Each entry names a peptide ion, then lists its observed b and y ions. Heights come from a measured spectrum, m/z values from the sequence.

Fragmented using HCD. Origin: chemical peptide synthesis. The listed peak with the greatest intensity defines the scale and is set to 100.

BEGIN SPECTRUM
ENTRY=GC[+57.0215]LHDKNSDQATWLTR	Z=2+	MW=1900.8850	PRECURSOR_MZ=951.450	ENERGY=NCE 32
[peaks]
175.119|30 [y1]
218.059|35 [b2]
276.167|12 [y2]
331.143|6 [b3]
389.251|16 [y3]
468.202|55 [b4]
575.330|25 [y4]
583.229|81 [b5]
660.339|14 [y11++]
676.378|20 [y5]
711.324|27 [b6]
717.852|9 [y12++]
747.415|19 [y6]
786.382|100 [y13++]
825.367|13 [b7]
842.924|36 [y14++]
875.473|72 [y7]
912.399|8 [b8]
922.939|6 [y15++]
990.500|17 [y8]
1027.426|34 [b9]
1077.532|48 [y9]
1155.485|5 [b10]
1191.575|93 [y10]
1226.522|8 [b11]
1319.670|71 [y11]
1327.570|8 [b12]
1434.697|87 [y12]
1571.756|26 [y13]
END SPECTRUM

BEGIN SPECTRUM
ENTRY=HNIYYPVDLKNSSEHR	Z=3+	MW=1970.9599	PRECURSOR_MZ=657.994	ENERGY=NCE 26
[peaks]
175.119|20 [y1]
252.109|60 [b2]
312.178|20 [y2]
365.193|20 [b3]
429.215|20 [y7++]
485.757|80 [y8++]
528.257|40 [b4]
615.284|20 [y5]
641.331|60 [y11++]
691.320|80 [b5]
722.865|60 [y12++]
729.327|100 [y6]
804.394|80 [y13++]
857.422|40 [y7]
860.936|100 [y14++]
917.958|100 [y15++]
1002.468|60 [b8]
1115.552|20 [b9]
END SPECTRUM

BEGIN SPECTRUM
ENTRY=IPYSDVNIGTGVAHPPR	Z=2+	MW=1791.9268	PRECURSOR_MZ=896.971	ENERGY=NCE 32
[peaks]
175.119|12 [y1]
211.144|18 [b2]
272.172|8 [y2]
369.224|100 [y3]
374.207|7 [b3]
446.243|2 [y9++]
461.239|3 [b4]
506.283|15 [y4]
576.266|17 [b5]
577.320|14 [y5]
609.341|6 [y12++]
675.335|8 [b6]
676.389|2 [y6]
710.371|6 [y14++]
733.410|16 [y7]
761.388|3 [b15++]
789.378|22 [b7]
791.902|7 [y15++]
834.458|12 [y8]
840.429|61 [y16++]
891.480|91 [y9]
902.462|9 [b8]
959.483|2 [b9]
1004.564|27 [y10]
1118.607|55 [y11]
1216.621|3 [b12]
1217.675|22 [y12]
1287.658|2 [b13]
1332.702|17 [y13]
1419.734|26 [y14]
1424.717|14 [b14]
1582.797|25 [y15]
1679.850|3 [y16]
END SPECTRUM